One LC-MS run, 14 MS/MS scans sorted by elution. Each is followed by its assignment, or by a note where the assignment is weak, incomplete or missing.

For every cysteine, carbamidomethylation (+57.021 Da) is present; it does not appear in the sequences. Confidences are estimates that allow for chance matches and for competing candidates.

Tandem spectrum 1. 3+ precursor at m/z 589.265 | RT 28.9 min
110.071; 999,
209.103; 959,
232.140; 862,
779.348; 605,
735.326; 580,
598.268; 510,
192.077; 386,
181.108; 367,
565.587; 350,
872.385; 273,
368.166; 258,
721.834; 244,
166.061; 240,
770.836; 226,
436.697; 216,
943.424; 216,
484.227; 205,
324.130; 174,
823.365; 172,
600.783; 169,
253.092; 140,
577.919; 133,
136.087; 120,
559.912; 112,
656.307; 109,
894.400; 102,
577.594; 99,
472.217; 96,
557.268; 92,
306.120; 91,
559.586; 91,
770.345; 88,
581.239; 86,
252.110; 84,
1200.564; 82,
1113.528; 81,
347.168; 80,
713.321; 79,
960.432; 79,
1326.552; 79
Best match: AHDNQSGLAHHNHDGR
How sure: 0.99
Could also be: none
Molecular formula: C70H104N30O25
Calculated monoisotopic mass: 1764.7789 Da
Cleavages seen: 12 of 15
Measured neutral mass: 1764.773 Da
Order taken from the database: N4-Q5, G7-L8, G15-R16
Fragment matches: 110.071 is immonium H | 181.108 is a2 | 209.103 is b2 | 232.140 is y2 | 252.110 is HN internal | 253.092 is HD internal | 306.120 is b3-18 | 324.130 is b3 | 347.168 is y3 | 368.166 is y6^2+ | 436.697 is y7^2+ | 472.217 is y8^2+ | 484.227 is y4 | 557.268 is y10^2+ | 565.587 is y15^3+ | 581.239 is y5-17 | 598.268 is y5 | 600.783 is y11^2+ | 713.321 is y13-17^2+ | 721.834 is y13^2+ | 735.326 is y6 | 770.345 is y14-18^2+ | 770.836 is y14-17^2+ | 779.348 is y14^2+ | 823.365 is b8 | 872.385 is y7 | 894.400 is b9 | 943.424 is y8 | 1113.528 is y10 | 1200.564 is y11

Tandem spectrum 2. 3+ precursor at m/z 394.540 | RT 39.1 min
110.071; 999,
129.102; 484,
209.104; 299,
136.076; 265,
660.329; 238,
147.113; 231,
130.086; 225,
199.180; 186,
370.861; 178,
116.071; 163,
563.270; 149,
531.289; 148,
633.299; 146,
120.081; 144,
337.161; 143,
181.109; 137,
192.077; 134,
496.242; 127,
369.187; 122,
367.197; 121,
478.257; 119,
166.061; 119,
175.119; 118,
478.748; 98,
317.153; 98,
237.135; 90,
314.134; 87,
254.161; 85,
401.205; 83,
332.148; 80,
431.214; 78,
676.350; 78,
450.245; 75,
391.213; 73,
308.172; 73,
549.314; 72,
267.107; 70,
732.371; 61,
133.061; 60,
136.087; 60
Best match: AHQLVHEGYK
How sure: 0.99
Could also be: none
Molecular formula: C53H80N16O15
Calculated monoisotopic mass: 1180.5989 Da
Cleavages seen: 8 of 9
Protein: Serine/threonine-protein phosphatase 6 catalytic subunit (Ppp6c, Q9CQR6)
Measured neutral mass: 1180.598 Da
Order taken from the database: G8-Y9
Fragment matches: 110.071 is immonium H | 129.102 is y1-18 | 130.086 is y1-17 | 136.076 is immonium Y | 147.113 is y1 | 181.109 is a2 | 209.104 is b2 | 237.135 is VH internal | 267.107 is HE internal | 317.153 is y5^2+ | 337.161 is b3 | 367.197 is y3 | 370.861 is y9^3+ | 450.245 is b4 | 478.257 is y8-18^2+ | 478.748 is y8-17^2+ | 496.242 is y4 | 549.314 is b5 | 633.299 is y5 | 732.371 is y6

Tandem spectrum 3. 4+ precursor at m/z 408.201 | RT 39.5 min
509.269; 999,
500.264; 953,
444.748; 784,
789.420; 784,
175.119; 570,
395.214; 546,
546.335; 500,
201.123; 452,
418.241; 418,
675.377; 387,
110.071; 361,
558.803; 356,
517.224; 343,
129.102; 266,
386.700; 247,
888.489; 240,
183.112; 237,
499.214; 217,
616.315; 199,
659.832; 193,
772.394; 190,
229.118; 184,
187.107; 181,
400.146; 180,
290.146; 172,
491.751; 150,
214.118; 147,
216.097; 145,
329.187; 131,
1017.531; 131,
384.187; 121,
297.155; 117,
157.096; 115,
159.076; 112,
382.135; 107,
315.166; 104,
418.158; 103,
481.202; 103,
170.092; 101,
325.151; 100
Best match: HTNHELNSLAHSNR
How sure: 0.50
Could also be: none
Measured neutral mass: 1628.775 Da
Fragment matches: 110.071 is immonium H | 175.119 is y1 | 384.187 is y7-17^2+
Looks chimeric with: VGGTSDVEVNEKKDR, 4+, precursor 408.96. Ions: 157.096 is b2 | 214.118 is b3 | 290.146 is y2 | 315.166 is b4 | 418.241 is y3 | 517.224 is b6 | 546.335 is y4 | 675.377 is y5 | 789.420 is y6 | 888.489 is y7 | 1017.531 is y8

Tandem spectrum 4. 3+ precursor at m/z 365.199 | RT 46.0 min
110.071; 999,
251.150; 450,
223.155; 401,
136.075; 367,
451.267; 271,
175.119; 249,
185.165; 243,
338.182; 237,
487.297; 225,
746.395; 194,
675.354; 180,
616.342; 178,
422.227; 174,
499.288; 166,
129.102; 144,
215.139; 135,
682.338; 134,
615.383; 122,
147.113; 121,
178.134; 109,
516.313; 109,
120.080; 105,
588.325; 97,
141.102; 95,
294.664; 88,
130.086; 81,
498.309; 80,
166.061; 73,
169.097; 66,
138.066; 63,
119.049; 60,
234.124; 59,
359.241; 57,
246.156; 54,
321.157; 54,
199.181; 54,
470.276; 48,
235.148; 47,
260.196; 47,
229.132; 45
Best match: HLPASHLYR
How sure: 0.99
Could also be: none
Molecular formula: C50H76N16O12
Calculated monoisotopic mass: 1092.5829 Da
Cleavages seen: 7 of 8
Protein: Raftlin-2 (Rftn2, Q8CHX7)
Measured neutral mass: 1092.575 Da
Order taken from the database: H1-L2
Fragment matches: 110.071 is immonium H | 136.075 is immonium Y | 141.102 is PA-28 internal | 169.097 is PA internal | 175.119 is y1 | 223.155 is a2 | 251.150 is b2 | 294.664 is y4^2+ | 321.157 is y2-17 | 338.182 is y2 | 422.227 is y7^2+ | 451.267 is y3 | 588.325 is y4 | 675.354 is y5 | 746.395 is y6

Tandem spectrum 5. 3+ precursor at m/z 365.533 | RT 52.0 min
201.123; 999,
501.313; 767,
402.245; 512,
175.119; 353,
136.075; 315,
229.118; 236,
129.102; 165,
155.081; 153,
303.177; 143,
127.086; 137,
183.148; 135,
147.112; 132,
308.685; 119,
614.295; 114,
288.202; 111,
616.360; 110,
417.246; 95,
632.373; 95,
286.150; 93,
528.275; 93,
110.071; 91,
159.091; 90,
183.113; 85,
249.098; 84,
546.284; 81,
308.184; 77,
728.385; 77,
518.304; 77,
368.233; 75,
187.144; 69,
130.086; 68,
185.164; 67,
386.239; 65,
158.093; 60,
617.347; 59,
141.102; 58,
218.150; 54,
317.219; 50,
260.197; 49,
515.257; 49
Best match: KGVTYEELR
How sure: 0.99
Could also be: none
Molecular formula: C48H79N13O16
Calculated monoisotopic mass: 1093.5768 Da
Cleavages seen: 5 of 8
Protein: OCIA domain-containing protein 1 (Ociad1, Q9CRD0)
Measured neutral mass: 1093.577 Da
Order taken from the database: K1-T4
Fragment matches: 136.075 is immonium Y | 158.093 is y1-17 | 175.119 is y1 | 288.202 is y2 | 368.233 is b4-18 | 386.239 is b4 | 417.246 is y3 | 528.275 is y4-18 | 546.284 is y4

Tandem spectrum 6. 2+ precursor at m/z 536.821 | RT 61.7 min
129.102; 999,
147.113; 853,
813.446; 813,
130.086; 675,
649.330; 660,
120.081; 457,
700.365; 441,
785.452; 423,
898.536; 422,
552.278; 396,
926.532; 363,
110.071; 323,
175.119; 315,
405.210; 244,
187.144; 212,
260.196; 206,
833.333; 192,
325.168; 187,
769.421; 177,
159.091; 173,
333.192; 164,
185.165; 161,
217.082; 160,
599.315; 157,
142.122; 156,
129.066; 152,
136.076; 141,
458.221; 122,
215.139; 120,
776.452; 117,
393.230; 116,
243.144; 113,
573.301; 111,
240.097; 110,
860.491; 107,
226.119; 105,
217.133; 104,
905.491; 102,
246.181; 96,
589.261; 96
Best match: LVDRDTLLK
How sure: 0.98
Could also be: none
Molecular formula: C47H85N13O15
Calculated monoisotopic mass: 1071.6288 Da
Cleavages seen: 5 of 8
Protein: Cysteine--tRNA ligase, cytoplasmic (Cars1, Q9ER72)
Measured neutral mass: 1071.627 Da
Order taken from the database: L1-V2, D3-D5
Fragment matches: 129.102 is y1-18 | 130.086 is y1-17 | 147.113 is y1 | 185.165 is a2 | 260.196 is y2 | 599.315 is b5 | 700.365 is b6 | 785.452 is a7 | 813.446 is b7 | 860.491 is y7 | 898.536 is a8 | 926.532 is b8

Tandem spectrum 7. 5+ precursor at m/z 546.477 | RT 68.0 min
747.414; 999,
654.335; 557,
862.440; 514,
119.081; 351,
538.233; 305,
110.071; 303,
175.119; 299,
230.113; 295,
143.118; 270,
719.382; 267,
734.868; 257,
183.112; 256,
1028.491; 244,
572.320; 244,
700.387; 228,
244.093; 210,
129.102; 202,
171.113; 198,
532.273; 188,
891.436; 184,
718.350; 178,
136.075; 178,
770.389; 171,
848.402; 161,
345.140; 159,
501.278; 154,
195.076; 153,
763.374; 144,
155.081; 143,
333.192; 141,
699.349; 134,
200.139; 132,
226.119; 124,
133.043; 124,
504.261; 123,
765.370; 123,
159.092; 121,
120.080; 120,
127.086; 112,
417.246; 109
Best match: QVEVTVHKGDQCQLVGPAQPSHWK
How sure: 0.60
Could also be: none
Measured neutral mass: 2727.349 Da
Fragment matches: 110.071 is immonium H | 129.102 is y1-18 | 133.043 is immonium C(cam) | 159.092 is immonium W | 200.139 is a2 | 333.192 is y2 | 504.261 is y9^2+ | 654.335 is y5 | 765.370 is y6-17 | 1028.491 is y18-17^2+

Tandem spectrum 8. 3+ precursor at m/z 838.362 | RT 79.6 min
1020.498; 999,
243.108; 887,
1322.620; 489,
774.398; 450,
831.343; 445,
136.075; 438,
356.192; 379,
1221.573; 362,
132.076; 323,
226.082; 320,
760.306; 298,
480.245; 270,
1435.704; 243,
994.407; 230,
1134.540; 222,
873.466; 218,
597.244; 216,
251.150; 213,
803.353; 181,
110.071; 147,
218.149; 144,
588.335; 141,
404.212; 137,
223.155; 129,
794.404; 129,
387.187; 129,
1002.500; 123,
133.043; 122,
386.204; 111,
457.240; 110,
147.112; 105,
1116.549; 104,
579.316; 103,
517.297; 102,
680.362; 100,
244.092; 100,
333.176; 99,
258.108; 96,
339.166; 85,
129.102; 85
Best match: HIDCAYAYCNENEVGEAIQEK
How sure: 0.99
Could also be: none
Molecular formula: C105H157N29O39S2
Calculated monoisotopic mass: 2512.0635 Da
Cleavages seen: 13 of 20
Protein: Aldose reductase-related protein 2 (Akr1b8, P45377)
Measured neutral mass: 2512.064 Da
Order taken from the database: H1-I2, D3-A5, C9-E11, G15-E16, Q19-E20
Fragment matches: 110.071 is immonium H | 129.102 is y1-18 | 133.043 is immonium C(cam) | 136.075 is immonium Y | 147.112 is y1 | 223.155 is a2 | 251.150 is b2 | 258.108 is GEA internal | 386.204 is y3-18 | 387.187 is y3-17 | 404.212 is y3 | 517.297 is y4 | 588.335 is y5 | 597.244 is b5 | 760.306 is b6 | 774.398 is y7 | 803.353 is a7 | 831.343 is b7 | 873.466 is y8 | 994.407 is b8 | 1002.500 is y9 | 1116.549 is y10

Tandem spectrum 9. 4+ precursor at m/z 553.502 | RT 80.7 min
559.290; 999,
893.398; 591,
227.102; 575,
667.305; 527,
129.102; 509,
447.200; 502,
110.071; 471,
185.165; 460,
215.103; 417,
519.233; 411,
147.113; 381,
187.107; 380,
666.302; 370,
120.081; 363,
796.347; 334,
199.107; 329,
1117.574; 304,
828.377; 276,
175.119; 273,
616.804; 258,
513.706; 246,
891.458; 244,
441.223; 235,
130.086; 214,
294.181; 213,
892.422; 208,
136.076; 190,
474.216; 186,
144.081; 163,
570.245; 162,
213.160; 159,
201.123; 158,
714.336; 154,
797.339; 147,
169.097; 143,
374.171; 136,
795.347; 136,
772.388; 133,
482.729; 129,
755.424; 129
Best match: IDDGHRLCGDLMNCLHER
How sure: 0.90
Could also be: none
Molecular formula: C88H143N31O30S3
Calculated monoisotopic mass: 2209.9779 Da
Cleavages seen: 5 of 17
Protein: Protein kinase C and casein kinase substrate in neurons protein 2 (Pacsin2, Q9WVE8)
Measured neutral mass: 2209.979 Da
Order taken from the database: I1-D10, L11-M12, C14-L15, H16-E17
Fragment matches: 110.071 is immonium H | 175.119 is y1 | 201.123 is a2 | 441.223 is y3 | 570.245 is b10^2+ | 714.336 is y5 | 828.377 is y6

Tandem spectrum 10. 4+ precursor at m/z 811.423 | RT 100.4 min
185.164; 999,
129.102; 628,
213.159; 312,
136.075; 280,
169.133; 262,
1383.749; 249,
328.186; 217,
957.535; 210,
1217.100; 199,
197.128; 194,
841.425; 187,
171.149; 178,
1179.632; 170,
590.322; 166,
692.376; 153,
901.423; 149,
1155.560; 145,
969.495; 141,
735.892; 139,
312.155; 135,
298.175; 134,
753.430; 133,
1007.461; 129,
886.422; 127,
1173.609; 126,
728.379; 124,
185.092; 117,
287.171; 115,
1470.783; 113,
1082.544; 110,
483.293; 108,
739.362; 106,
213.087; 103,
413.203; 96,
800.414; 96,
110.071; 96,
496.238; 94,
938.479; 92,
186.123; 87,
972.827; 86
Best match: VIDPVTGKPCAGTAYLESPLSEPREELKVS
How sure: 0.90
Could also be: none
Molecular formula: C142H232N36O48S
Calculated monoisotopic mass: 3241.6540 Da
Cleavages seen: 9 of 29
Protein: Small ribosomal subunit protein uS17m (Mrps17, Q9CQE3)
Measured neutral mass: 3241.663 Da
Order taken from the database: V1-I2, P4-K8, P9-A14, Y15-L16, P19-L20, S21-E22, P23-S30
Fragment matches: 136.075 is immonium Y | 169.133 is PV-28 internal | 185.092 is SP internal | 185.164 is a2 | 186.123 is GK internal | 197.128 is PV internal | 213.087 is DP internal | 213.159 is b2 | 287.171 is TGK internal | 298.175 is PVT internal | 312.155 is DPV internal | 328.186 is b3 | 413.203 is DPVT internal | 483.293 is PVTGK internal | 692.376 is y12^2+ | 735.892 is y13^2+ | 753.430 is PREELK internal | 800.414 is y14^2+ | 938.479 is y16^2+ | 957.535 is y8 | 1173.609 is y10 | 1217.100 is y22^2+ | 1383.749 is y12 | 1470.783 is y13

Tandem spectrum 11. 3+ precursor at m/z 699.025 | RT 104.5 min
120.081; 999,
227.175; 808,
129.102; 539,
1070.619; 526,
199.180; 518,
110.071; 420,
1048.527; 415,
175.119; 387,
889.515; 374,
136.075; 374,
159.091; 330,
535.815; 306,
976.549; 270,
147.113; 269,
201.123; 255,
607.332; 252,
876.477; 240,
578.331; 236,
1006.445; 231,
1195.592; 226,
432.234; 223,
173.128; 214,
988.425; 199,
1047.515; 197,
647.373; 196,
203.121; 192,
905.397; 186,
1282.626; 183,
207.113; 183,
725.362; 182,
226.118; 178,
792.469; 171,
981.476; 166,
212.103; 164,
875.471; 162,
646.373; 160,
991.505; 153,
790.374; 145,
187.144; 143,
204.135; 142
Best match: KFNGEDVDTISPTLGFNIK
How sure: 0.90
Could also be: none
Molecular formula: C94H147N23O31
Calculated monoisotopic mass: 2094.0633 Da
Cleavages seen: 8 of 18
Protein: ADP-ribosylation factor-like protein 2 (Arl2, Q9D0J4)
Measured neutral mass: 2094.053 Da
Order taken from the database: K1-V7, T13-L14, G15-I18
Fragment matches: 120.081 is immonium F | 129.102 is y1-18 | 147.113 is y1 | 578.331 is y5 | 790.374 is b7 | 792.469 is y7 | 889.515 is y8 | 905.397 is b8 | 976.549 is y9 | 1006.445 is b9

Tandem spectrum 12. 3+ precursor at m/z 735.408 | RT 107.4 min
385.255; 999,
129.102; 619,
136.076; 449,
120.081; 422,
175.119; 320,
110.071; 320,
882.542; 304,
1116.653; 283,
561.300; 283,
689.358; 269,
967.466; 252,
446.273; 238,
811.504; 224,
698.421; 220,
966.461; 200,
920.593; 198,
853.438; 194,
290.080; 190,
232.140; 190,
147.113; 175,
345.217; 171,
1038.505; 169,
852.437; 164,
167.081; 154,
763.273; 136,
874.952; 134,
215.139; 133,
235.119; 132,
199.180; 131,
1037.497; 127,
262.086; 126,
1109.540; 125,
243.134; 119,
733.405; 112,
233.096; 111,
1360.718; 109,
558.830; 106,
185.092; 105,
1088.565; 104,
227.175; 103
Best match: KTLISGMIDEPHAIVVDPLR
How sure: 0.90
Could also be: none
Molecular formula: C98H166N26O29S
Calculated monoisotopic mass: 2203.2035 Da
Cleavages seen: 8 of 19
Protein: Prolow-density lipoprotein receptor-related protein 1 (Lrp1, Q91ZX7)
Measured neutral mass: 2203.202 Da
Order taken from the database: K1-I4, S5-I8, D9-E10, P11-H12, V15-D17, P18-L19
Fragment matches: 110.071 is immonium H | 175.119 is y1 | 385.255 is y3 | 558.830 is y10^2+ | 698.421 is y6 | 811.504 is y7 | 874.952 is y16^2+ | 882.542 is y8 | 1088.565 is b10 | 1116.653 is y10 | 1360.718 is y12
Looks chimeric with: EMEENFALEAANYQDTIGR, 3+, precursor 734.33. Ions: 232.140 is y2 | 446.273 is y4 | 561.300 is y5 | 689.358 is y6 | 966.461 is y8 | 1037.497 is y9

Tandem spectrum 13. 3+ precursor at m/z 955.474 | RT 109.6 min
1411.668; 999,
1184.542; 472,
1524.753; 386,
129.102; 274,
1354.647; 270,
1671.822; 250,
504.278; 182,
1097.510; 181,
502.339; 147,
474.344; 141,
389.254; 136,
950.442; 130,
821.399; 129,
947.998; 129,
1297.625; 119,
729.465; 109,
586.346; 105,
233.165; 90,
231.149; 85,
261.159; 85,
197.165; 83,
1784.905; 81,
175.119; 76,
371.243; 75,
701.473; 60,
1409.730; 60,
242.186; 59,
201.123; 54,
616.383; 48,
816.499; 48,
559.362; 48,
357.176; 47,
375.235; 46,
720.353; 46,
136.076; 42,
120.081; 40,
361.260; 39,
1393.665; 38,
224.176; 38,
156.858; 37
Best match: DLQYITISKEELSSGDSLSPDPWKR
How sure: 0.60
Could also be: none
Measured neutral mass: 2863.400 Da
Fragment matches: 136.076 is immonium Y | 175.119 is y1 | 201.123 is a2 | 357.176 is b3 | 586.346 is y4

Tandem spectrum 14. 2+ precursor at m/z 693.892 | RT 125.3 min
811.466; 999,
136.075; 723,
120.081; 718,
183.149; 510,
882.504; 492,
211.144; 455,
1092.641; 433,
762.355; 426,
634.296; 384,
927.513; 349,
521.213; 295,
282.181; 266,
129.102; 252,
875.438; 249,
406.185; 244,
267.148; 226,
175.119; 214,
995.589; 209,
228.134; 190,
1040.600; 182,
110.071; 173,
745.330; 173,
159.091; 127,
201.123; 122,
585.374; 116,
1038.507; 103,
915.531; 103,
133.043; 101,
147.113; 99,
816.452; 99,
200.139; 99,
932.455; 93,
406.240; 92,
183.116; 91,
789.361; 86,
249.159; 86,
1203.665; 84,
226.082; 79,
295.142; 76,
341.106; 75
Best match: FFPLAPELLSPR
How sure: 0.99
Could also be: none
Molecular formula: C68H103N15O16
Calculated monoisotopic mass: 1385.7707 Da
Cleavages seen: 6 of 11
Measured neutral mass: 1385.769 Da
Order taken from the database: P6-E7, L8-P11
Fragment matches: 120.081 is immonium F | 175.119 is y1 | 267.148 is a2 | 282.181 is PLA internal | 295.142 is b2 | 406.240 is y7^2+ | 585.374 is y5 | 811.466 is y7 | 882.504 is y8 | 995.589 is y9 | 1092.641 is y10

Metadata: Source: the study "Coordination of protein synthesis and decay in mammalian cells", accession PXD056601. The sample originates from Mus musculus. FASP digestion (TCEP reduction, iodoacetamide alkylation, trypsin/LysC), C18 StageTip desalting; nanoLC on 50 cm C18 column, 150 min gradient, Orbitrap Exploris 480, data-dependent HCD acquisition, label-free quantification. The protease used was trypsin. These are HCD spectra acquired on Orbitrap Exploris 480.